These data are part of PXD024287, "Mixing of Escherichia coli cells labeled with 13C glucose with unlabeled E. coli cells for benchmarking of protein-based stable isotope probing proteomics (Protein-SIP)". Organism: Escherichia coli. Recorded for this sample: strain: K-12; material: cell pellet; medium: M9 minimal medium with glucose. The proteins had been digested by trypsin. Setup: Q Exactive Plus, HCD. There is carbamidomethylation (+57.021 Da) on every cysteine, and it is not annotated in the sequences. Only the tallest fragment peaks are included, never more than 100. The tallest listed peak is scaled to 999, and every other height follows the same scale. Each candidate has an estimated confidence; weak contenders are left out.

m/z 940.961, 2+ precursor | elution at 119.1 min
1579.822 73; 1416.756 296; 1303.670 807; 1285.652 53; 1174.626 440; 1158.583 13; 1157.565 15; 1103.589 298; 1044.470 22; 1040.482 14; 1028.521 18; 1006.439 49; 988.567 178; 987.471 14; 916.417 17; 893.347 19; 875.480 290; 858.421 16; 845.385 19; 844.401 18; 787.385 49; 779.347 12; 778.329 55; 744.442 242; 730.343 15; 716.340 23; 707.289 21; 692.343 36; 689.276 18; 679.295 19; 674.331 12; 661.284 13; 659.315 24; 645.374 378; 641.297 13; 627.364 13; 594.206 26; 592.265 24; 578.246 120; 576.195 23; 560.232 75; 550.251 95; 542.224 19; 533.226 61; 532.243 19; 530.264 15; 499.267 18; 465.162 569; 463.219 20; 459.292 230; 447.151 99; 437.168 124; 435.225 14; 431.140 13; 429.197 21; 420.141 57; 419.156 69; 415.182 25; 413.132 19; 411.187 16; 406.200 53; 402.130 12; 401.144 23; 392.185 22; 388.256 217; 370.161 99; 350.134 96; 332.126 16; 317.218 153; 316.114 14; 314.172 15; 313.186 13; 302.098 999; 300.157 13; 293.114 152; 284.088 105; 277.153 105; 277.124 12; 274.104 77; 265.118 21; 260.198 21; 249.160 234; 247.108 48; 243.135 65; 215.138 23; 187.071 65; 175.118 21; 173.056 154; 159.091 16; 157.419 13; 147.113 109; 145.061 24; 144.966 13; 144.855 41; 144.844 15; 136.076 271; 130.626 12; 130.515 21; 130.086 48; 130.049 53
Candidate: DGEYIEADLMVWAAGIK
Reliability: 99%
Monoisotopic mass: 1879.9026 Da
Intensity explained: 86%
Backbone bonds with an ion: 15 of 16
From protein: Type II NADH:quinone oxidoreductase (ndh, P00393)
Residues: 261-277
Protein's organism: Escherichia coli
Order taken from the database: D1-G2
Peak assignments:
130.086,y1-NH3
136.076,imm. Y
145.061,a2
147.113,y1
159.091,imm. W
173.056,b2
187.071,int. GE
215.138,int. IE-CO
243.135,int. IE
249.160,int. YI-CO
260.198,y2
265.118,int. EY-CO
274.104,a3
277.153,int. YI
284.088,b3-H2O
293.114,int. EY
300.157,int. ADL
302.098,b3
313.186,int. AAGI
314.172,int. IEA
316.114,int. EAD
317.218,y3
332.126,int. GEY-H2O
350.134,int. GEY
388.256,y4
406.200,int. EYI
429.197,int. IEAD
437.168,a4
447.151,b4-H2O
459.292,y5
463.219,int. GEYI
465.162,b4
550.251,a5
560.232,b5-H2O
578.246,b5
645.374,y6
679.295,a6
689.276,b6-H2O
707.289,b6
744.442,y7
778.329,b7
875.480,y8
893.347,b8
988.567,y9
1006.439,b9
1103.589,y10
1174.626,y11
1285.652,y12-H2O
1303.670,y12
1416.756,y13
1579.822,y14